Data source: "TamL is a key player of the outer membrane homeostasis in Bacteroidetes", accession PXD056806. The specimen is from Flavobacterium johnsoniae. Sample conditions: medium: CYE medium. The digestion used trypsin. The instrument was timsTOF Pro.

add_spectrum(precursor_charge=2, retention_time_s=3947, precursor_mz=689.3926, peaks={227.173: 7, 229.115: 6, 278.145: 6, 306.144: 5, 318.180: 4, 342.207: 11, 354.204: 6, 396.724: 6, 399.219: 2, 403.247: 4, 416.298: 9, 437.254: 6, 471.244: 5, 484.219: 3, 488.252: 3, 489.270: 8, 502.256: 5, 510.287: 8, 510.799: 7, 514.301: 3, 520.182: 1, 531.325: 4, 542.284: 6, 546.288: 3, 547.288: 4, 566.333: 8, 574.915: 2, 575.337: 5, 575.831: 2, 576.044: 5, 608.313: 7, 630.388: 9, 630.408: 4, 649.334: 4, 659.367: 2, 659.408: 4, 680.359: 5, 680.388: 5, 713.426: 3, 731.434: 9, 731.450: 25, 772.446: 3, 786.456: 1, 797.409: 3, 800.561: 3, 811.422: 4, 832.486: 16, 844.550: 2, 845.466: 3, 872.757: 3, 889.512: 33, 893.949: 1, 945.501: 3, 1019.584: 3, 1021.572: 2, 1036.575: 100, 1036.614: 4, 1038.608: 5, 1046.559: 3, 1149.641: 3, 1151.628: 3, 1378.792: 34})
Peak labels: {"y3": 416.298, "y4": 531.325, "y5": 630.388, "y6": 731.434, "y7": 832.486, "y8": 889.512, "y9": 1036.575, "y10": 1149.641, "y10^2": 575.337, "b2": 229.115, "b3": 342.207, "b4": 489.270, "b5": 546.288, "y4-NH3": 514.301, "y6-H2O": 713.426, "y9-NH3^2": 510.287, "y10-H2O^2": 566.333, "p-H2O^2": 680.388, "int IL": 227.173, "int FGT": 306.144, "int LFG": 318.180}
Best match: DILFGTTVDKLR (prob. 70%); or DLLFGTTVDKLR (prob. 25%)